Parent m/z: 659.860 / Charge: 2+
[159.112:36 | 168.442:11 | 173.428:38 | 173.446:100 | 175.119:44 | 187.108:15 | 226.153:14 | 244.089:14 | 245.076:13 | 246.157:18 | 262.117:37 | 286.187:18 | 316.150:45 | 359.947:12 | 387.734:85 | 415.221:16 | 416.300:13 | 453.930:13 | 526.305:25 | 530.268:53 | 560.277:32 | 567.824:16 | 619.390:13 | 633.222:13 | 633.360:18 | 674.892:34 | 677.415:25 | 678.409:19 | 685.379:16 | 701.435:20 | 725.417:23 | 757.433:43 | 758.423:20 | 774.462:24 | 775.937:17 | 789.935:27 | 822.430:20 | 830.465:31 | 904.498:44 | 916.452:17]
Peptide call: SVEVFVKGPGSGR
Match confidence: 0.99
Competing matches: none
Modified residues: none
Calculated mass: 1317.7041 Da
Share of listed intensity explained: 27%
Cleavages seen: 6 of 12
From protein: Small ribosomal subunit protein uS11 (rpsK, Q18CI7)
Taxon: Clostridioides difficile
Measured neutral mass: 1317.705 Da
Ion assignments:
y(1) 175.119
y(6) 530.268
y(8) 757.433
y(9) 904.498
b(2) 187.108
b(3) 316.150
b(4) 415.221
a(2) 159.112

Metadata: The biological source of the sample is Clostridioides difficile 630. Recorded for this sample: strain: 630; material: cell lysate; extract: RNA-bait pull-down eluate (streptavidin beads). Protease used: trypsin. Recorded with HCD fragmentation (instrument: Orbitrap Fusion).